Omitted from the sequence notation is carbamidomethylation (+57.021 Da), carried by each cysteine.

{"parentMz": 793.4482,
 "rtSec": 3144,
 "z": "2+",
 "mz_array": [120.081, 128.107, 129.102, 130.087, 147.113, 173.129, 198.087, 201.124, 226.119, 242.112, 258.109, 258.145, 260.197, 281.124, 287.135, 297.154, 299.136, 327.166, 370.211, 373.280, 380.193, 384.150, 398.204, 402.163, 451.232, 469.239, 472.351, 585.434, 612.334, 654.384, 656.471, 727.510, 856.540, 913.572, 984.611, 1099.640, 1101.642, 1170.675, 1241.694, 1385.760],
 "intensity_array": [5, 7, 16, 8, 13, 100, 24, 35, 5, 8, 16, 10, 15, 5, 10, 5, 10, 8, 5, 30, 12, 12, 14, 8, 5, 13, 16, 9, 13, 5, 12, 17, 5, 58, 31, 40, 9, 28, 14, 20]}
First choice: TVGSAADAGEAALVLLK
Probability: 0.99
Molecular formula: C69H120N18O24; Mass error: +6.0 ppm; Species: Homo sapiens; Neutral mass: 1584.882 Da
Marked peaks:
mz,ion
129.102,y1-H2O
130.087,y1-NH3
147.113,y1
173.129,a2
201.124,b2
258.109,internal AAD
258.145,b3
260.197,y2
287.135,internal GSAA
327.166,b4-H2O
373.280,y3
398.204,b5-H2O
469.239,b6-H2O
472.351,y4
585.434,y5
656.471,y6
727.510,y7
913.572,y9
984.611,y10
1099.640,y11
1170.675,y12
1385.760,y15

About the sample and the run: Material from Homo sapiens was analysed. Fragmentation | HCD.